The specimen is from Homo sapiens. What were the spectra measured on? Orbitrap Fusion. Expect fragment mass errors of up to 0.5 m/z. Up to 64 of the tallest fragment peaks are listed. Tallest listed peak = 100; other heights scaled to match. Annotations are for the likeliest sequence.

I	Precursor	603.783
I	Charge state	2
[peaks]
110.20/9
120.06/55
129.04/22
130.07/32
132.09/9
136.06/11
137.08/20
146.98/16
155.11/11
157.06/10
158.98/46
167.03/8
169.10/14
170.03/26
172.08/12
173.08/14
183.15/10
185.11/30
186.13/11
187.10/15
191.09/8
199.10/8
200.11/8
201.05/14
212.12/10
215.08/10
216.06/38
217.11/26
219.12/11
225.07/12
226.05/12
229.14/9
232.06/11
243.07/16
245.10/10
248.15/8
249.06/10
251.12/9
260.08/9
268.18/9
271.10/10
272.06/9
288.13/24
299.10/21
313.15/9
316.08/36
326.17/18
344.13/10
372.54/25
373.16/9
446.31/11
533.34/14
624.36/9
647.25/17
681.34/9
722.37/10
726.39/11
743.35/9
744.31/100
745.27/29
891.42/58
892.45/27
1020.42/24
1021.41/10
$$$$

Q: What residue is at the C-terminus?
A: Arginine, R.

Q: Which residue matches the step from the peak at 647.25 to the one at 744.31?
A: A gap of 97.06 fits proline (P), residue mass 97.05.

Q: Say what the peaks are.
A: 185.11 y1+ | 533.34 y4+ | 647.25 y5+ | 744.31 y6+ | 891.42 y7+ | 446.31 y7++ | 1020.42 y8+ | 316.08 b2+ | 167.03 y1-H2O+ | 288.13 a2+ | 120.06 F immonium | 745.27 y6+ iso1 | 892.45 y7+ iso1 | 1021.41 y8+ iso1

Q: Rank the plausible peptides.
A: WEFPNFNSR[Label:13C(6)15N(4)] [firm]

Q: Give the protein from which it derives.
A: FAST kinase domain-containing protein 4 (TBRG4, Q969Z0), residues 566 to 574.

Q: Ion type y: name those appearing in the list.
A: y1, y4, y5, y6, y7 and y8.

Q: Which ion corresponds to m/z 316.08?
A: Assignment for m/z 316.08: b2+, i.e. the first 2 residues (WE), charge 1+.